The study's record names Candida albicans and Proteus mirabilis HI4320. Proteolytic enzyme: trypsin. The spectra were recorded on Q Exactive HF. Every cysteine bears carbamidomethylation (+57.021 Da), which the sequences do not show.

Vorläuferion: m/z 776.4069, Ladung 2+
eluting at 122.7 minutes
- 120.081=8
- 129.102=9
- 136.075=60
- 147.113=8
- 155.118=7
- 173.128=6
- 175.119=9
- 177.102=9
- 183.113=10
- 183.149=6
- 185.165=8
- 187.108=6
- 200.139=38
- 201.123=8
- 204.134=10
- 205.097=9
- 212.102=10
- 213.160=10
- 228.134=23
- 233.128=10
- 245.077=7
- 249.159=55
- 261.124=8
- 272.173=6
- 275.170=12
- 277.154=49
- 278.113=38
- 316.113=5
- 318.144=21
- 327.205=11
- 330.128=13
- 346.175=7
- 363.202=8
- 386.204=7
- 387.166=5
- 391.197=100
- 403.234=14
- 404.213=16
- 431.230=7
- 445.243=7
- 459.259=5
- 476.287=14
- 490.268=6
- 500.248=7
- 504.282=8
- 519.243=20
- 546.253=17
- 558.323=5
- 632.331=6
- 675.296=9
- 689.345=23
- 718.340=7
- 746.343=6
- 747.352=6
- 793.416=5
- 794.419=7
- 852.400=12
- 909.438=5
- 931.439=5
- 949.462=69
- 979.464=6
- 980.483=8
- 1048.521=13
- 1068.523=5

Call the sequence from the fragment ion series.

The precursor m/z of 776.4069 at charge 2+ translates to a neutral mass of 1550.799 Da.

y series from the C-terminal end, starting value H2O + H+ (19.018):
y1 147.113: +128.095 = K
y2 204.134: +57.021 = G
y3 275.170: +71.036 = A
y4 404.213: +129.043 = E
y5 519.243: +115.030 = D
y6 632.331: +113.088 = L/I
y7 689.345: +57.014 = G
y8 852.400: +163.055 = Y
y9 949.462: +97.062 = P
y10 1048.521: +99.059 = V
From the final y ion to the whole peptide (MH+): 503.29 = a gap, left open

b series from the N-terminal end, starting value H+ (1.007):
b2 277.154: +276.147 = a gap that could be L/I + Y
b3 391.197: +114.043 = N
b4 504.282: +113.085 = L/I

The steps fix [gap 276.147]NLVPYGLDEAGK, where a mass stands for residues that they leave open. I and L are not distinguished.

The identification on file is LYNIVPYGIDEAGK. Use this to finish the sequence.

276.147 = LY (calculated 276.147)
Total: 1550.798 Da calculated, 1550.799 Da from the precursor.

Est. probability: 0.99
Peak annotations: 129.102: y1-H2O | 136.075: imm. Y | 147.113: y1 | 185.165: int IV-CO | 187.108: y2-NH3 | 200.139: int NI-CO | 204.134: y2 | 213.160: int IV | 228.134: int NI | 233.128: int PY-CO | 245.077: int DE | 249.159: a2 | 261.124: int PY | 275.170: y3 | 277.154: b2 | 278.113: int YN | 316.113: int DEA | 318.144: int PYG | 327.205: int NIV | 363.202: a3 | 386.204: y4-H2O | 391.197: b3 | 404.213: y4 | 431.230: int PYGI | 476.287: a4 | 490.268: int YNIV | 504.282: b4 | 519.243: y5 | 546.253: int PYGID | 632.331: y6 | 675.296: int PYGIDE | 689.345: y7 | 852.400: y8 | 949.462: y9 | 1048.521: y10